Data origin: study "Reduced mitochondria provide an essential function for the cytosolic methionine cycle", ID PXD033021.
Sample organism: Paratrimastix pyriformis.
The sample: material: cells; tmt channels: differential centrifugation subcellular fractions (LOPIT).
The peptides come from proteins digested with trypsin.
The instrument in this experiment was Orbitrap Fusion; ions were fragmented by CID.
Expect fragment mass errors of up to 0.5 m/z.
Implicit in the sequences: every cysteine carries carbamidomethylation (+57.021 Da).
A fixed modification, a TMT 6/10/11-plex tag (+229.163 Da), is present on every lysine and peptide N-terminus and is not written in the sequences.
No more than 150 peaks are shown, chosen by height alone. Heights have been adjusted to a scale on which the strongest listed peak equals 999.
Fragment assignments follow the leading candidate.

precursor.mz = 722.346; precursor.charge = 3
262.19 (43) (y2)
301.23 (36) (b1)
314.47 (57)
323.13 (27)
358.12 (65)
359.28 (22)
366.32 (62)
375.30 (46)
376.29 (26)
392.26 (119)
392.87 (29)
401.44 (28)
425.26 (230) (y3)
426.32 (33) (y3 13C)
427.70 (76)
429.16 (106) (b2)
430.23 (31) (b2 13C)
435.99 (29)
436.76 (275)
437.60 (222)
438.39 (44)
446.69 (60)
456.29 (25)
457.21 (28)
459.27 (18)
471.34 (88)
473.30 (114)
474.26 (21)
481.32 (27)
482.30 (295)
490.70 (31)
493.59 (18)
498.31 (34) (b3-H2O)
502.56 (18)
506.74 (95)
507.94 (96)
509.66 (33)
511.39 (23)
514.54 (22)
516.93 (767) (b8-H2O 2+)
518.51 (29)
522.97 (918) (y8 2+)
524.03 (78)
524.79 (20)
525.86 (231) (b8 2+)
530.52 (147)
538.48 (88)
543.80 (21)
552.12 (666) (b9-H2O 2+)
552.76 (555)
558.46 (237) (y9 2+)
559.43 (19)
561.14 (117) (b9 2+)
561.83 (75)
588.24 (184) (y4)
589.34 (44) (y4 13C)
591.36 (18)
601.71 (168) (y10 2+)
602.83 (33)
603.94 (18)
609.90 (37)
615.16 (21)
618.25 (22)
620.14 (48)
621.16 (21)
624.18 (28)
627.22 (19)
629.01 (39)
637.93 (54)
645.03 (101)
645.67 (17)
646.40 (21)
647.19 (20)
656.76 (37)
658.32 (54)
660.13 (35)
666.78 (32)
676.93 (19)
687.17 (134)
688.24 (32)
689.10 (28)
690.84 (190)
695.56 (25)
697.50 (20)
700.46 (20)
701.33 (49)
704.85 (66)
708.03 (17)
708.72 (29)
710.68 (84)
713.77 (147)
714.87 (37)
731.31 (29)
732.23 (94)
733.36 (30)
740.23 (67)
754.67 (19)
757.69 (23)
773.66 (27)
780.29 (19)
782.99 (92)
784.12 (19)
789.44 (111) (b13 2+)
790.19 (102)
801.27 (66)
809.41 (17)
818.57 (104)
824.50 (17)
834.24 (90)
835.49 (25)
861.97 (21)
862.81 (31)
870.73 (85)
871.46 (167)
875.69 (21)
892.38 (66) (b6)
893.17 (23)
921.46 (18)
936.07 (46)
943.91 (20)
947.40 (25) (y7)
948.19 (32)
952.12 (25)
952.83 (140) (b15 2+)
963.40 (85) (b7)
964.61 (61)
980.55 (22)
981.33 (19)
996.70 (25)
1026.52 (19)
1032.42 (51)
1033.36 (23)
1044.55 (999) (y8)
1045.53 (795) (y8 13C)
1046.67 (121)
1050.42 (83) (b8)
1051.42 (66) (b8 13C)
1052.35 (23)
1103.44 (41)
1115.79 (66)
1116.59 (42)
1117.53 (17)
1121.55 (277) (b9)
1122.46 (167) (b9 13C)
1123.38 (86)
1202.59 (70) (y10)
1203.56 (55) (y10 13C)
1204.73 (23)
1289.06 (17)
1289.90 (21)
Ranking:
  AQSESCASAPLM(ox)VYYSR (0.99)
Bonds covered: 10 of 16 | Protein: Tenascin (PAPYR_951, A0ABQ8UT77) | Location: 2073-2089 | Species: Paratrimastix pyriformis | Measured neutral mass: 2164.016 Da